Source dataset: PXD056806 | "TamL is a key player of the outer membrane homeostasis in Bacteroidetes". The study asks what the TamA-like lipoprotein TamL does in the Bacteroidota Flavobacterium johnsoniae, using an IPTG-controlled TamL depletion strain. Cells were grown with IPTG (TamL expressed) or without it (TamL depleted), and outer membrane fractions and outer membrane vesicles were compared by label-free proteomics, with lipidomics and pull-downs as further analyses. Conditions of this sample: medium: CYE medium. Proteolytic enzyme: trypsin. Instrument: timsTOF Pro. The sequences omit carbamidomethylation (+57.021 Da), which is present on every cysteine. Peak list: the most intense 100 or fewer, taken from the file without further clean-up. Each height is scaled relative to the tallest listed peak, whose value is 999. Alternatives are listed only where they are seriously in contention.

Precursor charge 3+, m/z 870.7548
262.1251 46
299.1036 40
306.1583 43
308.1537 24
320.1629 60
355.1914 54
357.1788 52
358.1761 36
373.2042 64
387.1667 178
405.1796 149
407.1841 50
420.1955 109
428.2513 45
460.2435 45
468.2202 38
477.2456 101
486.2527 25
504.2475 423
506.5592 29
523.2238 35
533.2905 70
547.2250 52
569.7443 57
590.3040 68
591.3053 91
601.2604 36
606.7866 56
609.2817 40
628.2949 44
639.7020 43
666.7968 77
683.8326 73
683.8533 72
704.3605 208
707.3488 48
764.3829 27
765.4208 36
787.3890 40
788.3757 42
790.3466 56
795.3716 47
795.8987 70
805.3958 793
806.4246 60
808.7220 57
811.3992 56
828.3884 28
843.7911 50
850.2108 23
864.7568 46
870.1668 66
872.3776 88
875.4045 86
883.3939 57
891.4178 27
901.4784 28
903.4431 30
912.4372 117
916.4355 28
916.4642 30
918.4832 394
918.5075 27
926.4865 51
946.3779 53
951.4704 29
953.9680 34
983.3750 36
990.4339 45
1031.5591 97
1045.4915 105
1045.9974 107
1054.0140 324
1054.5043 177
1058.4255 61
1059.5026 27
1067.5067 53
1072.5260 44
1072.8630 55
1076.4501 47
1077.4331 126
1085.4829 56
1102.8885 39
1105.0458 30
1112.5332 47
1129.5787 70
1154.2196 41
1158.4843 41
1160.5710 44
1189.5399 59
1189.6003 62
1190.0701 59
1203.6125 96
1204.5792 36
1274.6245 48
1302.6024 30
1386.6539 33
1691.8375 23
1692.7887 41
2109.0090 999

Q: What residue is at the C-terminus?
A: Residue: arginine (R).

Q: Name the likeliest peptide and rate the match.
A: MTTAVPWQSQNYGDLITNGINMR
Chance of being right: 0.99
Alternatives: none found

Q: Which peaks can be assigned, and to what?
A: 306.1583 (y2), 420.1955 (y3), 533.2905 (y4), 590.3040 (y5), 704.3605 (y6), 805.3958 (y7), 918.4832 (y8), 1031.5591 (y9), 1203.6125 (y11), 683.8326 (y12++), 912.4372 (y16++), 1054.0140 (y18++), 1189.6003 (y21++), 405.1796 (b4), 504.2475 (b5), 787.3890 (b7), 1692.7887 (b15), 788.3757 (y7-NH3), 1129.5787 (y10-NH3), 795.8987 (y14-H2O++), 903.4431 (y16-H2O++), 1045.4915 (y18-NH3++), 387.1667 (b4-H2O), 1112.5332 (b10-H2O), 864.7568 (p-H2O+++), 373.2042 (internal TTAV), 1045.9974 (y18-NH3++ M+1)

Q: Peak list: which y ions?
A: y2, y3, y4, y5, y6, y7, y8, y9, y11, y12, y16, y18 and y21.

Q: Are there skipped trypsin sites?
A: None present.

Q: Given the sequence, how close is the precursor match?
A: Expected m/z 870.7528; deviation +2.3 ppm.

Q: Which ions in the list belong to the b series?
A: b4, b5, b7 and b15.